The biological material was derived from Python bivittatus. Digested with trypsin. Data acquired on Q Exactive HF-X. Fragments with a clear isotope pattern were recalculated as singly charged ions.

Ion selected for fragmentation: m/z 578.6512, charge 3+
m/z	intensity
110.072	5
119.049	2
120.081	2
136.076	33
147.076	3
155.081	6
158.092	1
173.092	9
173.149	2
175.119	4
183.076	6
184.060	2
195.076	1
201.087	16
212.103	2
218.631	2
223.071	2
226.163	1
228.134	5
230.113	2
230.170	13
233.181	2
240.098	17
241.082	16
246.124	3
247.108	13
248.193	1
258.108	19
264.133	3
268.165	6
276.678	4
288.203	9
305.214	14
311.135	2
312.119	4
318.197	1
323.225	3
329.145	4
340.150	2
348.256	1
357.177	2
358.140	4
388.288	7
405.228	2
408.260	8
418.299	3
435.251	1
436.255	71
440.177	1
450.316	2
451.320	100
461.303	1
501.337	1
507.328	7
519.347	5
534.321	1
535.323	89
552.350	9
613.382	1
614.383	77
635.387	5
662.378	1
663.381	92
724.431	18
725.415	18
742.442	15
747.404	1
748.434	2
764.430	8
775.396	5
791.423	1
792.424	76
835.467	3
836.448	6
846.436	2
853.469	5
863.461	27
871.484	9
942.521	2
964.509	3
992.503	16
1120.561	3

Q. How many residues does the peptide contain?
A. 9 residues in total.

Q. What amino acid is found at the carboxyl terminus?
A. K (lysine).

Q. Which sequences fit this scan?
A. (+304.21)-MVQEAEQYK(+304.21) - 99%

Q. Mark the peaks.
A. y1 (451.32), y1(2+) (226.16), y2 (614.38), y3 (742.44), y4 (871.48), y5 (942.52), b1 (436.26), b2 (535.32), b3 (663.38), b4 (792.42), b5 (863.46), b6 (992.50), b7 (1120.56), y3-H2O (724.43), y3-NH3 (725.42), y4-H2O (853.47), b4-NH3 (775.40), b5-NH3 (846.44), a1 (408.26), a2 (507.33), a3 (635.39), a4 (764.43), a5 (835.47), a6 (964.51), int EA-CO (173.09), int EA-H2O (183.08), int EA (201.09), int VQ (228.13), int QE-CO (230.11), int QE-H2O (240.10), int QE (258.11), int QEA-H2O (311.14), int QEA (329.15), int VQE (357.18), imm. Y (136.08), cleaved tag (305.21)

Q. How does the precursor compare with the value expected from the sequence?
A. Theoretical m/z = 578.6511, thus error = +0.2 ppm.

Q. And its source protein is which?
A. Heat shock cognate 71 kDa protein-like (LOC103059585, A0A9F2WEE5), residues 518 to 526.